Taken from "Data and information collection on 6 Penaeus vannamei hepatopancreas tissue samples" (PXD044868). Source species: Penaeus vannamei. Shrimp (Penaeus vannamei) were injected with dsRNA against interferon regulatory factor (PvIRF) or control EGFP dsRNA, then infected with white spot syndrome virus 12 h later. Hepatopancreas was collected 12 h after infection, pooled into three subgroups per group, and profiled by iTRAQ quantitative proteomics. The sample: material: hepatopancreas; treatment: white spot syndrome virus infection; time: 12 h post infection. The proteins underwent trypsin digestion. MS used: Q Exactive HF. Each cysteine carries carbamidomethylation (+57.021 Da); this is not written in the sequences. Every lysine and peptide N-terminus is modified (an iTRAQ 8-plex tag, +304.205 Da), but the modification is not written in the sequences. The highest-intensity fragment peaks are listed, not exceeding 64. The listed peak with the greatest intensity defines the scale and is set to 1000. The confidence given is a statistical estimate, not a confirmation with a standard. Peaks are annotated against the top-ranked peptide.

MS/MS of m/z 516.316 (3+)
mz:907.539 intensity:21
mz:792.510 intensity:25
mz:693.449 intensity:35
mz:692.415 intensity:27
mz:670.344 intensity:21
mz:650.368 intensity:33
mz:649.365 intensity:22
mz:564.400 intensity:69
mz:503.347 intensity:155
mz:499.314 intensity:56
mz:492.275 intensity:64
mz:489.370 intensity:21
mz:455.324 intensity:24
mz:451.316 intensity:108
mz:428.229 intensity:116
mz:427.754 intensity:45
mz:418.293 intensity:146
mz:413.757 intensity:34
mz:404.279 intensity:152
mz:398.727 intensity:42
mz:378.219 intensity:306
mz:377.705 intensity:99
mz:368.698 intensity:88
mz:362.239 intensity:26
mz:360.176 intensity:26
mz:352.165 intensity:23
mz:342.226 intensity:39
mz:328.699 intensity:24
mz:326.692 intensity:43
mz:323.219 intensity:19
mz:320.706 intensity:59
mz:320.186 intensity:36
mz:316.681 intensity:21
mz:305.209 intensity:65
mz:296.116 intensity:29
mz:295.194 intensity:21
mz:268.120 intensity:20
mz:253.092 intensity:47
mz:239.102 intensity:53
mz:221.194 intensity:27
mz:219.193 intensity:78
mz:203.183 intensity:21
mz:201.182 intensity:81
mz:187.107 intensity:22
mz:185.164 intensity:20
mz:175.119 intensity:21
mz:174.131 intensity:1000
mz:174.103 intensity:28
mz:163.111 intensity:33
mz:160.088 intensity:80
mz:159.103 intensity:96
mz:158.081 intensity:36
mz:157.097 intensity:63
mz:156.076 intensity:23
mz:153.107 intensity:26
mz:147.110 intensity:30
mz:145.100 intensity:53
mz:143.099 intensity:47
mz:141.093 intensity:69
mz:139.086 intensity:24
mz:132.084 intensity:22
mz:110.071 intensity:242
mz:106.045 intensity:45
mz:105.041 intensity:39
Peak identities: 451.316 = y1, 564.400 = y2, 792.510 = y4, 907.539 = y5, 404.279 = b1, 503.347 = b2, 320.706 = b3++, 378.219 = b4++, 427.754 = b5++, 492.275 = b6++, 110.071 = imm(H), 305.209 = intact tag
Best match: VVHDVELK
Match confidence: 99%
PTMs: only the fixed ones
Calculated mass: 1545.9340 Da
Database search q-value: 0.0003
Neutral mass: 1545.926 Da